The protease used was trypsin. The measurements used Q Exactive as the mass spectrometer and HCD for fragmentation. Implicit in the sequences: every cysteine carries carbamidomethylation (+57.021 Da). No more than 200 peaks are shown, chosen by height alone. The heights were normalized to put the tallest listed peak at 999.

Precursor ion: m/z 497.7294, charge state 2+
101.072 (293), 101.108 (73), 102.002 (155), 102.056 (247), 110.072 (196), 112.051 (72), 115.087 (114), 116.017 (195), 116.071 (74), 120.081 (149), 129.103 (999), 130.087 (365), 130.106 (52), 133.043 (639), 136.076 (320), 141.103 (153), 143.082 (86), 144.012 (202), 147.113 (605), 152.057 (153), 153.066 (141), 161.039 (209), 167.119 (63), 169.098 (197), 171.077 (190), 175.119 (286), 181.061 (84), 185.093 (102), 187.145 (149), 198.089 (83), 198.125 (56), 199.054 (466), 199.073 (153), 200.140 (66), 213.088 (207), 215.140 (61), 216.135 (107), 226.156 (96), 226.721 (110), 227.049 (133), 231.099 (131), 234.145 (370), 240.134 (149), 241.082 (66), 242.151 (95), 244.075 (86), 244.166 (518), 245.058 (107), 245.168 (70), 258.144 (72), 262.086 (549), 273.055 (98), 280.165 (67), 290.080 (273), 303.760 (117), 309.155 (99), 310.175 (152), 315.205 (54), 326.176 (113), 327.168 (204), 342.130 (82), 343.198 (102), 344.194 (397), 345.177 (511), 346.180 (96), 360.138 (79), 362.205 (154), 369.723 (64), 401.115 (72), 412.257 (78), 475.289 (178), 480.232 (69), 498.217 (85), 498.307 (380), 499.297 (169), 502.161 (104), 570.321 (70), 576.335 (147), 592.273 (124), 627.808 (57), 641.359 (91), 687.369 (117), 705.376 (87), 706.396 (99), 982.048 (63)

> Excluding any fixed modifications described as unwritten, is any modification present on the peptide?
No, none.

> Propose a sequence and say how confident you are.
CEETLQSK
Confidence: 0.99

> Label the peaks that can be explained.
{"129.103": "y1-H2O", "133.043": "a1", "147.113": "y1", "262.086": "a2", "345.177": "y3-NH3", "344.194": "y3-H2O", "234.145": "y2", "130.087": "y1-NH3", "101.072": "imm. Q", "290.080": "b2", "102.056": "imm. E", "475.289": "y4", "362.205": "y3", "576.335": "y5", "687.369": "y6-H2O", "216.135": "y2-H2O", "502.161": "b4-H2O", "343.198": "int. TLQ", "346.180": "y3-NH3+i", "705.376": "y6", "342.130": "int. EET-H2O", "360.138": "int. EET", "101.108": "imm. K", "401.115": "b3-H2O", "130.106": "y1-H2O+i"}

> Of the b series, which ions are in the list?
b2.

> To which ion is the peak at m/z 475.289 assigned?
m/z 475.289 is identified as y4, representing the last 4 residues (LQSK), charge 1+.